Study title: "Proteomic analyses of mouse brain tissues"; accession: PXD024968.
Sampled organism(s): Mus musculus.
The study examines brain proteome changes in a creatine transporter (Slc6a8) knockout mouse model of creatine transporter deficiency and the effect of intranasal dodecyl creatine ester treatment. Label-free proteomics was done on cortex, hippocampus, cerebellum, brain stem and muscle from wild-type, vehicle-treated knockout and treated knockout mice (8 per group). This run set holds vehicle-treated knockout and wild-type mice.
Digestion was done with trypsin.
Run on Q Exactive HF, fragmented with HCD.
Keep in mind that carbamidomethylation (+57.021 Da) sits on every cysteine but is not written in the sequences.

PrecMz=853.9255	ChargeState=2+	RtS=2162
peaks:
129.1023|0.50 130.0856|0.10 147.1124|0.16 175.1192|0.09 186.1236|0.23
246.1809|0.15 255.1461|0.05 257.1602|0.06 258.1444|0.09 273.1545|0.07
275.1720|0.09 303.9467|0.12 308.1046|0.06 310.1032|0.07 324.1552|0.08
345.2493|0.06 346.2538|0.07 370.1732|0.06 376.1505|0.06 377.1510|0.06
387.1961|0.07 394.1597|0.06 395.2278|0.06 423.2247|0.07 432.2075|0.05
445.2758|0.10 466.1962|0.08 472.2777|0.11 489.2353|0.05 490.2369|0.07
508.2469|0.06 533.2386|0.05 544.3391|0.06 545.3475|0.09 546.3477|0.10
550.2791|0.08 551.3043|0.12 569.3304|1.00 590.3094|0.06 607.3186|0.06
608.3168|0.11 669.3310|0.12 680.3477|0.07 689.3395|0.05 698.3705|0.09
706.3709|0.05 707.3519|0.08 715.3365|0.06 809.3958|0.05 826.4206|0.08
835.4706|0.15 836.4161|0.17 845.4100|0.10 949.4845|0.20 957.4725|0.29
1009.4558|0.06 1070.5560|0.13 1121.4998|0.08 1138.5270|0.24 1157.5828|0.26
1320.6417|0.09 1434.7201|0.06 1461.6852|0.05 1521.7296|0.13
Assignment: GKSNYSIMQEPPEVK
Est. probability: 99%
Competing matches: none
Modifications: none | Elemental formula: C74H119N19O25S | Precursor error: +1.1 ppm | Intensity explained: 60% | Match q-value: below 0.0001 | Measured neutral mass: 1705.836 Da
Peaks accounted for:
569.3304  y5
129.1023  y1-H2O
957.4725  y8
1157.5828  y10
1138.5270  b10
186.1236  b2
147.1124  y1
246.1809  y2
1070.5560  y9
1521.7296  y13
472.2777  y4
130.0856  y1-NH3
845.4100  prec-NH3^2+
1320.6417  y11
698.3705  y6
1121.4998  b10-NH3
324.1552  int(EPP)
826.4206  y7
273.1545  b3
423.2247  int(PPEV)
387.1961  b4
370.1732  b4-NH3
1434.7201  y12
809.3958  y7-NH3
533.2386  b5-NH3
255.1461  b3-H2O
432.2075  b8-H2O^2+
1461.6852  b13